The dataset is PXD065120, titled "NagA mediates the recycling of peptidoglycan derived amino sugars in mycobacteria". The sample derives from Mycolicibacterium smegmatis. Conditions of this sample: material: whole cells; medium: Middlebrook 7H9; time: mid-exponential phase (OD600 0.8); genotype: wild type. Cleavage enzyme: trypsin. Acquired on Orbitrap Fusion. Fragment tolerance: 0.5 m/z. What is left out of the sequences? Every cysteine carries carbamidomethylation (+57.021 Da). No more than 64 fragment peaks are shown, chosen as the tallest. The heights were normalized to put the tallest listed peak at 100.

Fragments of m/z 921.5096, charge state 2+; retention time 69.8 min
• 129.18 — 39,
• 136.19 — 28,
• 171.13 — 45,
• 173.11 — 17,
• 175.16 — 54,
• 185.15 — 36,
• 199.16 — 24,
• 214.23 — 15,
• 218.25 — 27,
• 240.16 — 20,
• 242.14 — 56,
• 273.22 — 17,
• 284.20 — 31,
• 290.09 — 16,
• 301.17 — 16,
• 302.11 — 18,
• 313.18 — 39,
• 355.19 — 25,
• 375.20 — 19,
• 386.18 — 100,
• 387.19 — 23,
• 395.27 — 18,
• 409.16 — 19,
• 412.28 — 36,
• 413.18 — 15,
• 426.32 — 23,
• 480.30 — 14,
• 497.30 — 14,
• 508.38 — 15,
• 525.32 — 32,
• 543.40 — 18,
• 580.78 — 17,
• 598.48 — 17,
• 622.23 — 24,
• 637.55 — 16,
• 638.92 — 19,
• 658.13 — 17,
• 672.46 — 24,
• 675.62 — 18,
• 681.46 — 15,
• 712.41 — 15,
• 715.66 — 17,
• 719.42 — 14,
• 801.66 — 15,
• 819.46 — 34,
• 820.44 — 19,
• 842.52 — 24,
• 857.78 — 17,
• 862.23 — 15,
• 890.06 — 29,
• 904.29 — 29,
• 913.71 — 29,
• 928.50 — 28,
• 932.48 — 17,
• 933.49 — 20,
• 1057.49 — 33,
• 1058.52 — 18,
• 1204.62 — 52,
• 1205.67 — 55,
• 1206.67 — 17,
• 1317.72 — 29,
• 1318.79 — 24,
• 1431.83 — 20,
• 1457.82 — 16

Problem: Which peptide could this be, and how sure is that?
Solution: VAIQLLFESSRPDPAAK
Probability correct: 99%

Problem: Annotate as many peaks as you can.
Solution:
y4: 386.18
y11: 1204.62
b2: 171.13
y1-H2O: 129.18
b4: 412.28
y10: 1057.49
b5: 525.32
b3: 284.20
y12: 1317.72
y9: 928.50
y2: 218.25
y12 M+1: 1318.79
y4 M+1: 387.19
b4-NH3: 395.27
y10 M+1: 1058.52
y6: 598.48
b5-NH3: 508.38
a5: 497.30

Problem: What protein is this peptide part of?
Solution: Transcriptional regulator, TetR family (MSMEI_4723, I7G658), residues 107 to 123.